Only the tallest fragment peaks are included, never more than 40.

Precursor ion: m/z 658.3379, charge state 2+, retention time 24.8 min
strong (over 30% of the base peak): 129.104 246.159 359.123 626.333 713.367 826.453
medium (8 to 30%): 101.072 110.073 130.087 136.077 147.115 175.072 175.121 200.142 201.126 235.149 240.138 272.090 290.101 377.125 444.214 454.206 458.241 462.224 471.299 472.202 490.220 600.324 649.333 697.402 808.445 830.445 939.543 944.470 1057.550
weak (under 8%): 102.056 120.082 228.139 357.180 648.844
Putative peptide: SSDSILSPAPDAR, probability 0.99
Modifications: none; Elemental formula: C54H90N16O22; Theoretical neutral mass: 1314.6416 Da; Precursor mass error: +15.0 ppm; Intensity explained: 56%; Backbone bonds with an ion: 9 of 12; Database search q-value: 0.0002; Protein match: Mitotic interactor and substrate of PLK1 (MISP, Q8IVT2); Species: Homo sapiens; Precursor neutral mass: 1314.661 Da; Specificity: one end was not made by the enzyme
Identified fragments: 826.453 [y8] | 713.367 [y7] | 626.333 [y6] | 246.159 [y2] | 359.123 [b4-H2O] | 462.224 [a5] | 272.090 [b3-H2O] | 290.101 [b3] | 175.121 [y1] | 201.126 [internal-SI] | 175.072 [b2] | 490.220 [b5] | 808.445 [y8-H2O] | 939.543 [y9] | 458.241 [y4] | 649.333 [p-H2O^2+]

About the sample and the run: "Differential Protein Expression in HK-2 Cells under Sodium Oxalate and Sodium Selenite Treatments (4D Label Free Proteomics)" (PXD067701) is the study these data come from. The biological material was derived from Homo sapiens. The proteins had been digested by trypsin. Data were collected with HCD fragmentation on Q Exactive.